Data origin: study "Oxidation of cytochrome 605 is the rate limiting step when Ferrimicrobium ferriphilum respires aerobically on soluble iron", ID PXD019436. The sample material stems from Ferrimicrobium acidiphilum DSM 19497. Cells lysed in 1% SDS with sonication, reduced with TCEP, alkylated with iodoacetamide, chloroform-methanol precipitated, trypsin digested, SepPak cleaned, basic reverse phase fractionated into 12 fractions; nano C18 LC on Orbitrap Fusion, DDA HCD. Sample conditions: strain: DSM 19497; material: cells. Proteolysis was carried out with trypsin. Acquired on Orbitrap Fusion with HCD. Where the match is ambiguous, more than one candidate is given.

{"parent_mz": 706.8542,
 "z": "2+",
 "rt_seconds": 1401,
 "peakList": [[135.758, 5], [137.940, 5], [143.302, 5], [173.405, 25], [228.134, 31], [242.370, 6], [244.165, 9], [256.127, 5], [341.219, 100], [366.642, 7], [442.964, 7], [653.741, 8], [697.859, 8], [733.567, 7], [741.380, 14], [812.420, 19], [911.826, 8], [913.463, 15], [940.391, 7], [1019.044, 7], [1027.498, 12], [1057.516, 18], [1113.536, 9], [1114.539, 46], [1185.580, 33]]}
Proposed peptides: {"INAGGSTAN[+0.9840]N[+0.9840]GIPPK": "highly likely"}
Elemental formula: C59H97N17O23; Error: -0.3 ppm; Bonds covered: 8 of 14; Protein's organism: Ferrimicrobium acidiphilum; Residues whose order the peaks leave open: I1-N2, G5-S6, N9-I12, P14-K15
Fragment ions:
| m/z | ion |
|---|---|
| 244.165 | y2 |
| 341.219 | y3 |
| 741.380 | y7 |
| 812.420 | y8 |
| 913.463 | y9 |
| 1057.516 | y11 |
| 1114.539 | y12 |
| 1185.580 | y13 |
| 228.134 | b2 |
| 697.859 | parent-H2O++ |